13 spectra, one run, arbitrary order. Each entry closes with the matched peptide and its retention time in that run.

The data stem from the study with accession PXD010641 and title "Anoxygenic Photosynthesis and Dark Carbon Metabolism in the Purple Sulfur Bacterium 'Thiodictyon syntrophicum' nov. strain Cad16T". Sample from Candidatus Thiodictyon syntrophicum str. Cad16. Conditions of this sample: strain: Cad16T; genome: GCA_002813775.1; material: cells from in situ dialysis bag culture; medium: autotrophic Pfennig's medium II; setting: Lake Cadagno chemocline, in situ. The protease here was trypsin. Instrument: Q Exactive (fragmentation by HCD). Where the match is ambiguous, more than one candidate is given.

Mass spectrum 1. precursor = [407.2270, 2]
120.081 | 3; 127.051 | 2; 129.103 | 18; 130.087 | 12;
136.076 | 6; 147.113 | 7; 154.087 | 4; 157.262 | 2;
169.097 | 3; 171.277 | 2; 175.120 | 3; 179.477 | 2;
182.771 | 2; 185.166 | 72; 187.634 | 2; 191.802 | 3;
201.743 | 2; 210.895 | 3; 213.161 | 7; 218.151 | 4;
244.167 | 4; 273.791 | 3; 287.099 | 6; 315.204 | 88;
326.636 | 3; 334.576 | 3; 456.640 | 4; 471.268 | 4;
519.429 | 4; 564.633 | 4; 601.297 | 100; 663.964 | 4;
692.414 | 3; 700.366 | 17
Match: LVGNDPAK
ID confidence: 99%
Assigned peaks:
147.11: y1
218.15: y2
315.20: y3
601.30: y6
700.37: y7
213.16: b2
129.10: y1-H2O
130.09: y1-NH3
185.17: a2
169.10: int(PA)
287.10: int(GND)
RT: 10.5 min

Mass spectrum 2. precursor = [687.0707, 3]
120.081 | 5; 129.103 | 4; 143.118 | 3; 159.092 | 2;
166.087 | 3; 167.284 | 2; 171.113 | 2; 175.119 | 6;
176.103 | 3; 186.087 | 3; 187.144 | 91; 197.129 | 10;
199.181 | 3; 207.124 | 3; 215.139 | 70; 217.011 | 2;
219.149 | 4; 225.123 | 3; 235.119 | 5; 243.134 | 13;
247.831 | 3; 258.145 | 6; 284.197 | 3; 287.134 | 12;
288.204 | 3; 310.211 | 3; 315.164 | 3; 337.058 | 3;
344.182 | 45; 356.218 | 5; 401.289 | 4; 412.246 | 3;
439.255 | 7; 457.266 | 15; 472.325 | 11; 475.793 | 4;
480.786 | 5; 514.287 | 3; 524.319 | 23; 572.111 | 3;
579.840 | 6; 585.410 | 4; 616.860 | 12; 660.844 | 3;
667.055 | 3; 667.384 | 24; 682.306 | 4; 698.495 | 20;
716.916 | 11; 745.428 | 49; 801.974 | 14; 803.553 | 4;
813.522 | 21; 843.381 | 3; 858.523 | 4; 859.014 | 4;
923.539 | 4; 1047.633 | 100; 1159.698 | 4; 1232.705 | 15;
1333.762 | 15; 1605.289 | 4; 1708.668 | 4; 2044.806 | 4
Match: TLELIGVTGQPHDLLALLR
ID confidence: 99%
Assigned peaks:
175.12: y1
288.20: y2
401.29: y3
472.33: y4
585.41: y5
698.50: y6
813.52: y7
475.79: y8++
1047.63: y9
524.32: y9++
1232.71: y11
616.86: y11++
1333.76: y12
667.38: y12++
716.92: y13++
745.43: y14++
801.97: y15++
215.14: b2
344.18: b3
457.27: b4
579.84: y10-NH3++
197.13: b2-H2O
439.26: b4-H2O
187.14: a2
143.12: int(IG-CO)
171.11: int(IG)
186.09: int(GQ)
207.12: int(PH-CO)
225.12: int(LE-H2O)
235.12: int(PH)
243.13: int(LE)
258.15: int(GVT)
284.20: int(LIG)
287.13: int(TGQ)
315.16: int(GVTG)
356.22: int(LEL)
RT: 92.2 min

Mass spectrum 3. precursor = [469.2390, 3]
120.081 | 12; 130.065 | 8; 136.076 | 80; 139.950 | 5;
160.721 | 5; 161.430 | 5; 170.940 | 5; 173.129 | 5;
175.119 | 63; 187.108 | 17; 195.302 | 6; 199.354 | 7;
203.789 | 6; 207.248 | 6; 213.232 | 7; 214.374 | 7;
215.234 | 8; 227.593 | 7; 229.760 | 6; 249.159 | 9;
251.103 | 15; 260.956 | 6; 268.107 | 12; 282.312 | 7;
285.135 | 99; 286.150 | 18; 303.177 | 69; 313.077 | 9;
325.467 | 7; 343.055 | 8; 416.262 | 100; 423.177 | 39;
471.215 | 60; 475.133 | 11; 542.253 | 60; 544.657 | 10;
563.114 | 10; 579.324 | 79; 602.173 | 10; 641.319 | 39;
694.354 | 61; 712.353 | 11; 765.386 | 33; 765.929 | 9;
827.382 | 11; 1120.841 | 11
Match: FHWAVADYLQR
ID confidence: 99%
Assigned peaks:
175.12: y1
303.18: y2
416.26: y3
579.32: y4
694.35: y5
765.39: y6
285.14: b2
471.22: b3
542.25: b4
641.32: b5
712.35: b6
827.38: b7
286.15: y2-NH3
120.08: immonium F
136.08: immonium Y
RT: 67.0 min

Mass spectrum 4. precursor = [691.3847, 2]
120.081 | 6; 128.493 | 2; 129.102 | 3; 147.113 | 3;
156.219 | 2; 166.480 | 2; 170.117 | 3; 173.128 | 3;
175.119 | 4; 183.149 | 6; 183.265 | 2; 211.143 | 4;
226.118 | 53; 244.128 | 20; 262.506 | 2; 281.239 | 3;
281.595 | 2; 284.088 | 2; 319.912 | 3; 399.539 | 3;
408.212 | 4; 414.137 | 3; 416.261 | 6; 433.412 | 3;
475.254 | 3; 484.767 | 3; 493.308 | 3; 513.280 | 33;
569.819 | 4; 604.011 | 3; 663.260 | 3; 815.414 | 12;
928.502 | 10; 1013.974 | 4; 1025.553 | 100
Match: GSVIPLFHDQIR
ID confidence: 99%
Assigned peaks:
175.12: y1
416.26: y3
815.41: y6
408.21: y6++
928.50: y7
1025.55: y8
513.28: y8++
569.82: y9++
244.13: b3
226.12: b3-H2O
183.15: int(IP-CO)
211.14: int(IP)
120.08: immonium F
RT: 57.3 min

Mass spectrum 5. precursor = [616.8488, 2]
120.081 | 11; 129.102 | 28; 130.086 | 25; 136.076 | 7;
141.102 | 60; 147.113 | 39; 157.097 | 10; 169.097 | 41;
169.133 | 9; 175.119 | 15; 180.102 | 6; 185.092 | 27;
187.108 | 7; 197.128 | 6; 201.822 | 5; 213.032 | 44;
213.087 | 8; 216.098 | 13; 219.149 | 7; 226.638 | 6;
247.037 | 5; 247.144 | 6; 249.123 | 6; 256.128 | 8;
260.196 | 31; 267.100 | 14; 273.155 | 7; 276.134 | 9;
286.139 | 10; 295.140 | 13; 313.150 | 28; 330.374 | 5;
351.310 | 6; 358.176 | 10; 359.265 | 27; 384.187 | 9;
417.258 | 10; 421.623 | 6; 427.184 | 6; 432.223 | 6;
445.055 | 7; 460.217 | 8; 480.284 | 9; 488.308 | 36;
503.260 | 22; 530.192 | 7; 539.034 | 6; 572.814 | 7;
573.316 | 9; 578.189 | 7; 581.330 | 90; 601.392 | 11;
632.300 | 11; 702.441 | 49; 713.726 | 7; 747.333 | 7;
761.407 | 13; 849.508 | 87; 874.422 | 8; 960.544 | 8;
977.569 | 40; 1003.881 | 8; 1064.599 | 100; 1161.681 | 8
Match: APSQFTIEVLK
ID confidence: 99%
Assigned peaks:
147.11: y1
260.20: y2
359.27: y3
488.31: y4
601.39: y5
702.44: y6
849.51: y7
977.57: y8
1064.60: y9
581.33: y10++
169.10: b2
256.13: b3
384.19: b4
632.30: b6
129.10: y1-H2O
130.09: y1-NH3
960.54: y8-NH3
480.28: y8-H2O++
572.81: y10-NH3++
141.10: a2
157.10: int(PS-CO)
185.09: int(PS)
216.10: int(SQ)
249.12: int(FT)
276.13: int(QF)
295.14: int(PSQ-H2O)
313.15: int(PSQ)
460.22: int(PSQF)
120.08: immonium F
573.32: y10-NH3++ 13C
RT: 63.6 min

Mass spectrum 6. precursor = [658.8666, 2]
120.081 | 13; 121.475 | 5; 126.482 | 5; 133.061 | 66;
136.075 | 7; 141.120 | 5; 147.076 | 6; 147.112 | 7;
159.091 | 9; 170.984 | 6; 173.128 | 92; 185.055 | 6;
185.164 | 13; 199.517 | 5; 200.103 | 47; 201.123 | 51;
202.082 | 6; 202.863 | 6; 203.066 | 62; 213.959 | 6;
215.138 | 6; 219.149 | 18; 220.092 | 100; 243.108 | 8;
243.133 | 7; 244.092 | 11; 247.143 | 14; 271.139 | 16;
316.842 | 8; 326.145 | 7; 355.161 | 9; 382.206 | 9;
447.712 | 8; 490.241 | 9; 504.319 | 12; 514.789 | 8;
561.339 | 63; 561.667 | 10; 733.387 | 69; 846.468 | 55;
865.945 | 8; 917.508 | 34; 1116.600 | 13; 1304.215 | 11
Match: SIAQALGDGPFLK
ID confidence: 99%
Assigned peaks:
147.11: y1
504.32: y4
561.34: y5
733.39: y7
846.47: y8
917.51: y9
1116.60: y11
201.12: b2
382.21: b4-H2O
173.13: a2
200.10: int(AQ)
271.14: int(AQA)
120.08: immonium F
RT: 70.8 min

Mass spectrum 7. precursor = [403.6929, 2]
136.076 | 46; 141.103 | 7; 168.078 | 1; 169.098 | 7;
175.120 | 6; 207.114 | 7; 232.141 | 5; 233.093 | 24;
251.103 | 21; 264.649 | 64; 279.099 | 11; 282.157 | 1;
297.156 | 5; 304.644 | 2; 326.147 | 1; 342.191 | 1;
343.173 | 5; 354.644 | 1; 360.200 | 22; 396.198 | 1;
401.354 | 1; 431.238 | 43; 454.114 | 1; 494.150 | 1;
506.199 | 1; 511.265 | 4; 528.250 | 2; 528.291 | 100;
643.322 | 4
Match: YDPAQGR
ID confidence: 99%
Assigned peaks:
175.12: y1
232.14: y2
360.20: y3
431.24: y4
528.29: y5
264.65: y5++
643.32: y6
279.10: b2
342.19: y3-H2O
343.17: y3-NH3
511.27: y5-NH3
251.10: a2
141.10: int(PA-CO)
169.10: int(PA)
297.16: int(PAQ)
136.08: immonium Y
RT: 10.5 min

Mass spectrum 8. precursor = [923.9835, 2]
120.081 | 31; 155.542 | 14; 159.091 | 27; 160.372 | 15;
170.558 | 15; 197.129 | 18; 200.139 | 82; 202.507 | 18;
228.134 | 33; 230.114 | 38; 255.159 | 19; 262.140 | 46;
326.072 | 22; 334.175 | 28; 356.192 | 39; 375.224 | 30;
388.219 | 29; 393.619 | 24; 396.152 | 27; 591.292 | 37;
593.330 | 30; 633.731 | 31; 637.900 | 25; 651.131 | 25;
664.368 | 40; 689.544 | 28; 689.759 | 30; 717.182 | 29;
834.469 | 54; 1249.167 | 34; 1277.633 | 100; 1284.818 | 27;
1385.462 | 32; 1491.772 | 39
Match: NLQTLDAQEGIAAFIDK
ID confidence: 99%
Assigned peaks:
262.14: y2
375.22: y3
593.33: y5
664.37: y6
834.47: y8
1277.63: y12
1491.77: y14
228.13: b2
356.19: b3
200.14: a2
230.11: int(QT)
120.08: immonium F
RT: 86.4 min

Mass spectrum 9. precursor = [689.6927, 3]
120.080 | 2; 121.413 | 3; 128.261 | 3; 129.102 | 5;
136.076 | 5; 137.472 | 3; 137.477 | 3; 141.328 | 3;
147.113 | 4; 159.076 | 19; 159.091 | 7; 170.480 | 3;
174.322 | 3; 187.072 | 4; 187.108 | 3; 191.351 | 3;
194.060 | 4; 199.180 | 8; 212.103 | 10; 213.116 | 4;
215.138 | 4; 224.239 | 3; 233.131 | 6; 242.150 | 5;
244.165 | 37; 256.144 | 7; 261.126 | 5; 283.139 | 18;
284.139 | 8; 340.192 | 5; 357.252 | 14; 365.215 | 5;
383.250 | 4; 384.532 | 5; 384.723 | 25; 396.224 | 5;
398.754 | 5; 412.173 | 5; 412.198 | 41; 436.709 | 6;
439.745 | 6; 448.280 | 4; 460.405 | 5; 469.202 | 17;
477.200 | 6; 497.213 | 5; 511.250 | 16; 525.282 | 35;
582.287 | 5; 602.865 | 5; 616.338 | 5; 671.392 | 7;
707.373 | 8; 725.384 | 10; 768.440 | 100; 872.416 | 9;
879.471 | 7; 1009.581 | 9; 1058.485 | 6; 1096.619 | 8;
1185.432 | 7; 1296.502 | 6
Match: DAPNAIDTLM(+15.99)LQPWQLPK
ID confidence: 99%
Assigned peaks:
147.11: y1
244.17: y2
357.25: y3
671.39: y5
768.44: y6
384.72: y6++
1009.58: y8
187.07: b2
469.20: b5
582.29: b6
1058.49: b10
129.10: y1-H2O
879.47: y7-NH3
159.08: a2
212.10: int(PN)
215.14: int(TL)
233.13: int(LM(+15.99)-CO)
242.15: int(LQ)
256.14: int(PW-CO)
261.13: int(LM(+15.99))
283.14: int(APN)
284.14: int(PW)
396.22: int(PNAI)
412.20: int(QPW)
477.20: int(DTLM(+15.99))
511.25: int(PNAID)
525.28: int(LQPW)
159.09: immonium W
RT: 92.4 min

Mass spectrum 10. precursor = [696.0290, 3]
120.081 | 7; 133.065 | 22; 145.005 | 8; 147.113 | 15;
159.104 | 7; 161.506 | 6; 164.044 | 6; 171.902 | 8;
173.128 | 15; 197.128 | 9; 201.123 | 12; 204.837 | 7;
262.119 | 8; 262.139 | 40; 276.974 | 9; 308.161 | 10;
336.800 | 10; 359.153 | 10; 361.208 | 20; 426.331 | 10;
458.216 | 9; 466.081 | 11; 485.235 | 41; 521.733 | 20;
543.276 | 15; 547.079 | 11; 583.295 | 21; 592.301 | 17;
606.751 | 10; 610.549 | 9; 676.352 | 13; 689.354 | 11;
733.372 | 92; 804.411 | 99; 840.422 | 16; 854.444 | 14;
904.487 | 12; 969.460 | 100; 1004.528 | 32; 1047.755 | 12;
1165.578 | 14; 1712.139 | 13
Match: DQRPLTEEITVAGSDLVDK
ID confidence: 99%
Assigned peaks:
147.11: y1
262.14: y2
361.21: y3
676.35: y6
733.37: y7
804.41: y8
1004.53: y10
840.42: b7
969.46: b8
485.24: b8++
592.30: b10++
1165.58: b10-H2O
583.30: b10-H2O++
173.13: int(TV-CO)
201.12: int(TV)
RT: 69.9 min

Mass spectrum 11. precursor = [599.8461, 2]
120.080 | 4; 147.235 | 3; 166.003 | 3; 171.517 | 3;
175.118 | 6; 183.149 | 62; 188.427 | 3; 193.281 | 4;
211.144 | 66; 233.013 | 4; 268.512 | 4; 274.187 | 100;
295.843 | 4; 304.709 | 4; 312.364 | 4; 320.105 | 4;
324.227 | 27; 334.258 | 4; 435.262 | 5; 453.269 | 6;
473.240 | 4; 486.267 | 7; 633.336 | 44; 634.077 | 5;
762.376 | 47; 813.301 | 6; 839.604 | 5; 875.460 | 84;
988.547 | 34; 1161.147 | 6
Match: IPIIEFPDVR
ID confidence: 99%
Assigned peaks:
175.12: y1
274.19: y2
486.27: y4
633.34: y5
762.38: y6
875.46: y7
988.55: y8
211.14: b2
324.23: b3
183.15: a2
453.27: int(PIIE)
120.08: immonium F
RT: 81.6 min

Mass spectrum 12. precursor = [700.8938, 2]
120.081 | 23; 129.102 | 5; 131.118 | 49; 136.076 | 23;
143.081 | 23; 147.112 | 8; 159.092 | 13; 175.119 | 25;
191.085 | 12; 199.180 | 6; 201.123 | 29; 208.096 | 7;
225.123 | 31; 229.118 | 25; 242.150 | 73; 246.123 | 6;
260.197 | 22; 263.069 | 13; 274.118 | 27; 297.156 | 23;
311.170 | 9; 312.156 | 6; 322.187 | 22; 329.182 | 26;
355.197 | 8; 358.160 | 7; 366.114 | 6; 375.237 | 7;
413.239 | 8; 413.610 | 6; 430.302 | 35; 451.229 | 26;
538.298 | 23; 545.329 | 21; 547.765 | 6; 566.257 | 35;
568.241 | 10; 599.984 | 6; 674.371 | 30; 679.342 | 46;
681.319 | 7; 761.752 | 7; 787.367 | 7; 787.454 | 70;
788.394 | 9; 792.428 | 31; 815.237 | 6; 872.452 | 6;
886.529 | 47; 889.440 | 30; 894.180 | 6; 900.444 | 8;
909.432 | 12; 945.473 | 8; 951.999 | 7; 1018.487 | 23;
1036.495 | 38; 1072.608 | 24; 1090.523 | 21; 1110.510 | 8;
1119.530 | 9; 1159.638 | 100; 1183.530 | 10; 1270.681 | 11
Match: LQSWVLEDGIIK
ID confidence: 99%
Assigned peaks:
147.11: y1
260.20: y2
430.30: y4
545.33: y5
674.37: y6
787.45: y7
886.53: y8
1072.61: y9
1159.64: y10
242.15: b2
329.18: b3
129.10: y1-H2O
1270.68: y11-NH3
225.12: b2-NH3
311.17: b3-H2O
312.16: b3-NH3
246.12: int(SW-CO)
274.12: int(SW)
358.16: int(LED)
159.09: immonium W
Further peaks fit a co-eluting peptide: SMM(+15.99)DELIDEFR (2+), giving y1 175.12, y2 322.19, b3 366.11, y3 451.23, y4 566.26, y5 679.34, y6 792.43, y8 1036.50, y9 1183.53
RT: 77.8 min

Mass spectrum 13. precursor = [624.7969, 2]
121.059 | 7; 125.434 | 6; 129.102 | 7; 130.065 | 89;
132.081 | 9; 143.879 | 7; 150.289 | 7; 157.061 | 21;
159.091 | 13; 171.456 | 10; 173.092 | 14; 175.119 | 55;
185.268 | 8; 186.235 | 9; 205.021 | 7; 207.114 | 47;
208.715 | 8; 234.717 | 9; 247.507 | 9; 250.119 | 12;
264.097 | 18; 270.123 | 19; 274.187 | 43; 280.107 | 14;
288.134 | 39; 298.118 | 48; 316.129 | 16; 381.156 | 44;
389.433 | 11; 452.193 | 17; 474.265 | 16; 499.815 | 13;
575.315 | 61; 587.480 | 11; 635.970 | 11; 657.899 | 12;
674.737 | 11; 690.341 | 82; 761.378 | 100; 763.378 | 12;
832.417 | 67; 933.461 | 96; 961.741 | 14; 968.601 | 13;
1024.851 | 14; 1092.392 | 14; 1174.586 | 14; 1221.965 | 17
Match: EWTAADTAEVR
ID confidence: 99%
Assigned peaks:
175.12: y1
274.19: y2
474.27: y4
575.32: y5
690.34: y6
761.38: y7
832.42: y8
933.46: y9
316.13: b2
298.12: b2-H2O
288.13: a2
173.09: int(TA)
159.09: immonium W
RT: 39.1 min